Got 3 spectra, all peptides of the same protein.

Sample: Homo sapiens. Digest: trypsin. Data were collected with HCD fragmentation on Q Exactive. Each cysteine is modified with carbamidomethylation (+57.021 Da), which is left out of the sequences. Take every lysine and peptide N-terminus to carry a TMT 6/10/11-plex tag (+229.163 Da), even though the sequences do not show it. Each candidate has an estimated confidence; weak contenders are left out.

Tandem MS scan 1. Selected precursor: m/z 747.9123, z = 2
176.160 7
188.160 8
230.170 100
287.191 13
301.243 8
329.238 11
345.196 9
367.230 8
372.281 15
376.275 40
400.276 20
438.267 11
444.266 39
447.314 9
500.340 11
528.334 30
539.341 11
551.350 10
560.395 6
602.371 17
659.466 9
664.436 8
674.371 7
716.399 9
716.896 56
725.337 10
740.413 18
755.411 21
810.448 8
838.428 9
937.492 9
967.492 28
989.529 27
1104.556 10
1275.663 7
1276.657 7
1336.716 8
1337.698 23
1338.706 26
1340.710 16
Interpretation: GLQPDSEYK (0.99)
Assignments:
ion	m/z
whole tag	230.170
b1	287.191
a2	372.281
y1	376.275
b2	400.276
a3	500.340
b3	528.334
y2	539.341
b5	740.413
y4	755.411
y6	967.492

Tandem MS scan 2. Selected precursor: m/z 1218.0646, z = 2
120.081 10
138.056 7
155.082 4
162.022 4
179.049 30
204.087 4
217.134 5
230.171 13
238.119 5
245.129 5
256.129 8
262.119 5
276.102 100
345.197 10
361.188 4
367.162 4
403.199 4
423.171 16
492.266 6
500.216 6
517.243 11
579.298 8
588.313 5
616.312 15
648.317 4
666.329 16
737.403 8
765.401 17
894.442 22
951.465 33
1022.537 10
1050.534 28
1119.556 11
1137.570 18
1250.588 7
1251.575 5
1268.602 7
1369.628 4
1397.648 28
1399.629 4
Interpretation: DFSSVEGVSMEPGTFNVFPC (0.99)
Assignments:
ion	m/z
immonium F	120.081
int PG	155.082
y1	179.049
int FP-CO	217.134
whole tag	230.171
int PGT-H2O	238.119
int FP	245.129
int PGT	256.129
int FN	262.119
y2	276.102
b1	345.197
int FNV	361.188
int PGTF	403.199
y3	423.171
b2	492.266
int PGTFN	517.243
b3	579.298
int PGTFNV	616.312
b4-H2O	648.317
b4	666.329
a5	737.403
b5	765.401
b6	894.442
b7	951.465
a8	1022.537
b8	1050.534
b9-H2O	1119.556
b9	1137.570
b10-H2O	1250.588
b10	1268.602
b11	1397.648

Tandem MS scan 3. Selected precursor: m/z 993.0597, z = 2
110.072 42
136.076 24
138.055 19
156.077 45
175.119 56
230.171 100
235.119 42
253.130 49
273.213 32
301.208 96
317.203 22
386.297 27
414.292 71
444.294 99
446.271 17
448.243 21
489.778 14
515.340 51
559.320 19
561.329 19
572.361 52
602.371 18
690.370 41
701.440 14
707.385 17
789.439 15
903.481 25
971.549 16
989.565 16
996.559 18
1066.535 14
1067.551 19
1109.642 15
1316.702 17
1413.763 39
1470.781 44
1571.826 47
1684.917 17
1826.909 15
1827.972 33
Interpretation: AITGPPTELITSEVTAR (0.99)
Assignments:
ion	m/z
y1	175.119
whole tag	230.171
a1	273.213
b1	301.208
a2	386.297
b2	414.292
y4	446.271
b3	515.340
b4	572.361
y13²⁺	707.385
y9-H2O	971.549
y9	989.565
b8	996.559
b9	1109.642
y12	1316.702
y13	1413.763
y14	1470.781
y15	1571.826
y16	1684.917

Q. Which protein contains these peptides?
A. Collagen alpha-1(XIV) chain (COL14A1, Q05707).